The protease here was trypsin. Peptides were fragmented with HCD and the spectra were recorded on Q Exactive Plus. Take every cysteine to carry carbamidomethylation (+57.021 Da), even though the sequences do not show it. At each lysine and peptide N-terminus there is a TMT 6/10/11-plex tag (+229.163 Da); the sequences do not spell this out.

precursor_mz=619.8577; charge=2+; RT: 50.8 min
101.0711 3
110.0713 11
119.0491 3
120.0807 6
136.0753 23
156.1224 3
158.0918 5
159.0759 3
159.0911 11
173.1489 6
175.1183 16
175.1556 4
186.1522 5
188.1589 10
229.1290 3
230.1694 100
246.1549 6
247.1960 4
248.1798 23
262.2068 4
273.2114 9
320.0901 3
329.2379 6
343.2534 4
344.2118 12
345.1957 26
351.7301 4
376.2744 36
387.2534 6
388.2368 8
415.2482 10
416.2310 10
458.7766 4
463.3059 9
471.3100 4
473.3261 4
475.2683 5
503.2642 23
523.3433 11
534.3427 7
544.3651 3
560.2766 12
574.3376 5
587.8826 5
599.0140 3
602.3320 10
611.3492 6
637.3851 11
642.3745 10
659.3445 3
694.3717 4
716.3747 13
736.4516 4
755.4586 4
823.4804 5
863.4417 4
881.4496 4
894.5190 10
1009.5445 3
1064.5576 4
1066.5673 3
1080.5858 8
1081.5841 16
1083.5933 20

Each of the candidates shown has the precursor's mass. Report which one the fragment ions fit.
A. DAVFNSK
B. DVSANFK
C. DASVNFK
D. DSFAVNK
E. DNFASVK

Option C, DASVNFK. Matched b and y ions by option: 7 for A, 8 for B, 12 for C, 4 for D and 4 for E.

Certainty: confident
What each peak is:
376.2744,y1
523.3433,y2
637.3851,y3
736.4516,y4
823.4804,y5
894.5190,y6
345.1957,b1
416.2310,b2
503.2642,b3
602.3320,b4
716.3747,b5
863.4417,b6
388.2368,a2
475.2683,a3
574.3376,a4
611.3492,precursor-NH3^2+
120.0807,imm(F)
230.1694,cleaved tag